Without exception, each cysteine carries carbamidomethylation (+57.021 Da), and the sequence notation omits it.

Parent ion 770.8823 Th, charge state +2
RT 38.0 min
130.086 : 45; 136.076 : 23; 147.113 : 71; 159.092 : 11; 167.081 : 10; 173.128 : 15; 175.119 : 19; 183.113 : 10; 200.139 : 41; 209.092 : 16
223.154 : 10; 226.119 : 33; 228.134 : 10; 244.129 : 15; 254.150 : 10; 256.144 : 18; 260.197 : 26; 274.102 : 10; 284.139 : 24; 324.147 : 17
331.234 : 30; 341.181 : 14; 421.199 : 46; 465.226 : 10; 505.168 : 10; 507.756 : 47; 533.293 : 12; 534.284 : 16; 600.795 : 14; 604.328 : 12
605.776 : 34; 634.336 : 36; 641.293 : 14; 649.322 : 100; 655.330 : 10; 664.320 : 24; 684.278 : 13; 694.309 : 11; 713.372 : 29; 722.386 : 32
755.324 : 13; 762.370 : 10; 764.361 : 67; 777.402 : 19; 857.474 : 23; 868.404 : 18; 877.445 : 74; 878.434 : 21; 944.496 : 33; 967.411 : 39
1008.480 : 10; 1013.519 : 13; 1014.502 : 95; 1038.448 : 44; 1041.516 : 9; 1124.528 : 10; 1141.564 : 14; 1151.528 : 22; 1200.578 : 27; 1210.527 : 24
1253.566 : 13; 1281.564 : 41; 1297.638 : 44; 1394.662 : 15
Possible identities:
#1 DKPWHICASDAIK, probability 99%
PTMs: only the fixed ones; Theoretical neutral mass: 1539.7504 Da; Precursor mass error: -0.2 ppm; Matched intensity: 67%; Bonds covered: 11 of 12; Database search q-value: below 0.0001; Species: Mus musculus; Measured neutral mass: 1539.750 Da
Explained peaks: 147.11: y1, 260.20: y2, 331.23: y3, 533.29: y5, 604.33: y6, 764.36: y7, 877.45: y8, 1014.50: y9, 507.76: y9^2, 1200.58: y10, 600.80: y10^2, 1297.64: y11, 649.32: y11^2, 713.37: y12^2, 244.13: b2, 341.18: b3, 664.32: b5, 777.40: b6, 1008.48: b8, 1210.53: b10, 605.78: b10^2, 1281.56: b11, 641.29: b11^2, 1394.66: b12, 130.09: y1-17, 226.12: b2-18, 1253.57: a11, 762.37: parent-17^2, 256.14: int. PW-28, 274.10: int. ASD, 284.14: int. PW, 324.15: int. WH, 421.20: int. PWH, 534.28: int. PWHI, 694.31: int. PWHIC, 159.09: immonium W

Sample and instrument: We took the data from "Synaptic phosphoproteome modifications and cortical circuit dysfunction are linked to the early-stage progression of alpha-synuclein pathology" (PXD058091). Sample source (organism): Mus musculus. Experimental condition: strain: C57; material: sensorimotor cortex homogenate; treatment: alpha-synuclein preformed fibrils; time: 3 months post-injection; extract: phosphopeptide enrichment (PolyMAC). Digestion protease: trypsin. How were the spectra acquired? On Orbitrap Fusion Lumos, using HCD.